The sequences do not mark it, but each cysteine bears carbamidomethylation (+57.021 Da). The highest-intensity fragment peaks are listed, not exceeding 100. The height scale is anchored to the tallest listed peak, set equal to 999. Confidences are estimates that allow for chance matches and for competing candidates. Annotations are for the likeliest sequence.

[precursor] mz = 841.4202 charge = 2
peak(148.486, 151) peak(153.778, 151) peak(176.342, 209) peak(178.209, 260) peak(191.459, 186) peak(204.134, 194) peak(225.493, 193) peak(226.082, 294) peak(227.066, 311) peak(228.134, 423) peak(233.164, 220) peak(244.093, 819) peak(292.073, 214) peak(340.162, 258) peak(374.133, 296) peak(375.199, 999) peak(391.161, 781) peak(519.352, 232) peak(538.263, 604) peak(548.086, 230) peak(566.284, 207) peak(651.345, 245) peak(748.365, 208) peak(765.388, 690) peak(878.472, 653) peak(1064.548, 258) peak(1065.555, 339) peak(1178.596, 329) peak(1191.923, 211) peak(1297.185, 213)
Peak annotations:
y4	375.20
b2	244.09
b3	391.16
y7	765.39
y8	878.47
y5	538.26
internal-LN	228.13
y9 iso1	1065.56
y10	1178.60
b2-NH3	227.07
b3-NH3	374.13
b2-H2O	226.08
y9	1064.55
y6	651.35
y7-NH3	748.37
y2	204.13
Proposed sequence: QDFLNWINLYGNGK
Chance of being right: 0.99
Molecular formula: C78H112N20O22 | Theoretical neutral mass: 1680.8260 Da | Precursor mass error: -0.1 ppm | Cleavages seen: 10 of 13 | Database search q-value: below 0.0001 | From protein: VWFA domain-containing protein (Fjoh_2058, A5FI82) | Stretches of unproven order: Q1-D2, G11-N12, G13-K14

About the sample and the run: The sample was sourced from Flavobacterium johnsoniae UW101. Proteolysis: trypsin. Data acquired on Orbitrap Fusion Lumos.